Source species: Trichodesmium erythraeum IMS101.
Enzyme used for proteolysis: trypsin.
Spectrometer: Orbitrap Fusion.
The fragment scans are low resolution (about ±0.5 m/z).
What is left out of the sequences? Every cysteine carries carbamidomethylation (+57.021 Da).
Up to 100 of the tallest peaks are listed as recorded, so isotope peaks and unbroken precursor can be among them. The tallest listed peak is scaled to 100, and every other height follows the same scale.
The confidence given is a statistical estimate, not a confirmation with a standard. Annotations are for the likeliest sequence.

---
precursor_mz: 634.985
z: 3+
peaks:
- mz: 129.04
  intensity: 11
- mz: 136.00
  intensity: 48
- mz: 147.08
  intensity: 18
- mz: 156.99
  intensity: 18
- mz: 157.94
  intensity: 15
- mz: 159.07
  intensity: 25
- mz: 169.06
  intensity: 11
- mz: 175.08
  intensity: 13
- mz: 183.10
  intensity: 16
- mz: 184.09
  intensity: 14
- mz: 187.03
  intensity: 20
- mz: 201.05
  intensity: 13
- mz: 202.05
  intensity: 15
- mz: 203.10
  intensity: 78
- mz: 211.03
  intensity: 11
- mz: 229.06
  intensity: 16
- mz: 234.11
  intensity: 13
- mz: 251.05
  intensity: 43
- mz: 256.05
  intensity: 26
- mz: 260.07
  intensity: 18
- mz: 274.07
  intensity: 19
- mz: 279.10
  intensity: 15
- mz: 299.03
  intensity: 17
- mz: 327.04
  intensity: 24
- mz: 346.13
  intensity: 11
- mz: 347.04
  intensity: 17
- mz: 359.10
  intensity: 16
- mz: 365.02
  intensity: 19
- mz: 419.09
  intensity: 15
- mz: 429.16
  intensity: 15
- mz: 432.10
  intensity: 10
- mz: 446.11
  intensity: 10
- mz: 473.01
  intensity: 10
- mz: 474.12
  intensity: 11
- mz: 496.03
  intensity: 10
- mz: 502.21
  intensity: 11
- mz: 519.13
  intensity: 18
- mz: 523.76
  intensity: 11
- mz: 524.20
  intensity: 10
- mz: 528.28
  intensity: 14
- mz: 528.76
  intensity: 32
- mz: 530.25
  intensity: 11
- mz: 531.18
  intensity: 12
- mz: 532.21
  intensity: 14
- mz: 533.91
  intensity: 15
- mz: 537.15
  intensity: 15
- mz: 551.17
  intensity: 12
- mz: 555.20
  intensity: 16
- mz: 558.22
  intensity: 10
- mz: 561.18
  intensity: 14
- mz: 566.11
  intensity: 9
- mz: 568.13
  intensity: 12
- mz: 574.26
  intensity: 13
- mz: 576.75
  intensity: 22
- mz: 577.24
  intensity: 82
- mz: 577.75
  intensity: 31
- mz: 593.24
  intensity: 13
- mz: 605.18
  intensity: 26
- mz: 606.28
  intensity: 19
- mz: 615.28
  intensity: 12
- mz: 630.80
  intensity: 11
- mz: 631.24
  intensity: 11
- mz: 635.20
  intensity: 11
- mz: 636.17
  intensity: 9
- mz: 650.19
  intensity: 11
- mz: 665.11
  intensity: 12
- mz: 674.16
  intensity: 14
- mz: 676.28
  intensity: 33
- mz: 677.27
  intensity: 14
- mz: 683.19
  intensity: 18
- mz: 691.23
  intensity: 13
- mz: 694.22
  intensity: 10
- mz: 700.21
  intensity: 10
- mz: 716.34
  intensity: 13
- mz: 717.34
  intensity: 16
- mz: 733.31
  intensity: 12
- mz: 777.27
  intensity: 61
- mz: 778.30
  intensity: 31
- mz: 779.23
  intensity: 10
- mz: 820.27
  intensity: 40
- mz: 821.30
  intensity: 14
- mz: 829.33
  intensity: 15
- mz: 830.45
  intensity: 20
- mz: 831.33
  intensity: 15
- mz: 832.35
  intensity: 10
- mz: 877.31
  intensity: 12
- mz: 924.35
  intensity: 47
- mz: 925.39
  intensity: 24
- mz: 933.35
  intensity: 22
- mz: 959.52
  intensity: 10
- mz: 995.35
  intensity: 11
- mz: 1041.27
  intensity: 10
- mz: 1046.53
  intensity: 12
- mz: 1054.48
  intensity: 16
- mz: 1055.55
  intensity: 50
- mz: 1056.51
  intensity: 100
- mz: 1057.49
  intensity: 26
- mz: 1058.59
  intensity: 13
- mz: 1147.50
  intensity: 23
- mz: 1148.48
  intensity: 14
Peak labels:
- y1-H2O, 129.04
- Y immonium, 136.00
- y1, 147.08
- y2, 234.11
- a2, 251.05
- b2, 279.10
- a3, 365.02
- y9++, 523.76
- y5, 555.20
- y10++, 574.26
- y11++, 630.80
- y6, 683.19
- y7, 820.27
- y7 M+1, 821.30
- y8, 933.35
- y9, 1046.53
- y10, 1147.50
- y10 M+1, 1148.48
Top candidate: FMNSYITLIHQSAYSK (confidence 0.90)
Modified residues: none
Elemental formula: C87H131N21O25S
Backbone bonds with an ion: 10 of 15
Protein match: Sulfotransferase (Tery_3131, Q10ZR3)
Location: 267-282
Taxon: Trichodesmium erythraeum
Observed mass: 1901.933 Da